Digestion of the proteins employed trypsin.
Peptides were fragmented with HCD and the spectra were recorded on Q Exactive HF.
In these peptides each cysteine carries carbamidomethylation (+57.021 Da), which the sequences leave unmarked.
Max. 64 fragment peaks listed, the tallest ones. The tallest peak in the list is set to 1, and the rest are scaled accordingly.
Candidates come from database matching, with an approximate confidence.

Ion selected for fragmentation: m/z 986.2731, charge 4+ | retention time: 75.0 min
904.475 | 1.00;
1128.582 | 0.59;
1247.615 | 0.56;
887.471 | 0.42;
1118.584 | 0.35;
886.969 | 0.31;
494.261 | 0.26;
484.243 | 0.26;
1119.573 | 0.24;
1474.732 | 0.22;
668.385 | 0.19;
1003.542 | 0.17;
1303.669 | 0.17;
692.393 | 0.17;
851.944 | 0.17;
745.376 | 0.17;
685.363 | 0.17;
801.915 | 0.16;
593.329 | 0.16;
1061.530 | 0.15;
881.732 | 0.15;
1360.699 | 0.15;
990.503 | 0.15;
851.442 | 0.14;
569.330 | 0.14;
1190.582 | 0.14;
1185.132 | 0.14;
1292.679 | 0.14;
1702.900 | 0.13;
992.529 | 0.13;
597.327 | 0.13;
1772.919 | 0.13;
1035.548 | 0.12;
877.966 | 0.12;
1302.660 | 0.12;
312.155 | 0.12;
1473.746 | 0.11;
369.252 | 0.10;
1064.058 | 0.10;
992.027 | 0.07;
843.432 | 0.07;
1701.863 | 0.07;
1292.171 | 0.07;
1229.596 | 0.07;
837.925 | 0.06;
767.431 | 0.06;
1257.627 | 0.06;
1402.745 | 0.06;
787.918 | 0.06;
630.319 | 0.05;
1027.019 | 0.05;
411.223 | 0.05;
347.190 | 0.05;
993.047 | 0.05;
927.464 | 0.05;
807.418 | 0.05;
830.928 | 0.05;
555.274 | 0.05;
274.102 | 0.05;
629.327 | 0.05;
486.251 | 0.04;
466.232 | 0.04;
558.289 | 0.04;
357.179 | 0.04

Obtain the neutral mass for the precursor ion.
First m/z − 1.00728, then × 4: 3941.063 Da.

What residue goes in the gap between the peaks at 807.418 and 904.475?
Subtraction gives 97.057, which matches the residue mass of proline (P) (97.053).

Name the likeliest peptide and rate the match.
SLVSDDKKDTGTIEIVAPLSGEIVNIEDVPDVVFAEK (prob. 0.99)

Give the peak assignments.
904.475 y8+, 1128.582 b22++, 1247.615 b12+, 887.471 b17++ isotope, 1118.584 y10+, 886.969 b17++, 494.261 y4+, 484.243 b5-H2O+, 1119.573 b22-H2O++, 1474.732 y13+, 1003.542 y9+, 692.393 y6+, 851.944 b16++ isotope, 745.376 b7+, 801.915 b15++, 593.329 y5+, 1360.699 b13+, 851.442 b16++, 1185.132 b23++, 992.529 b19++ isotope, 597.327 int(PLSGEI), 1772.919 b17+, 1035.548 b20++, 877.966 b17-H2O++, 312.155 int(DVP), 1064.058 b21++, 992.027 b19++, 1701.863 b16+, 1229.596 b12-H2O+, 1027.019 b20-NH3++, 411.223 int(VPDV), 347.190 y3+, 807.418 y7+, 274.102 int(DTG), 629.327 int(PDVVFA), 558.289 int(PDVVF)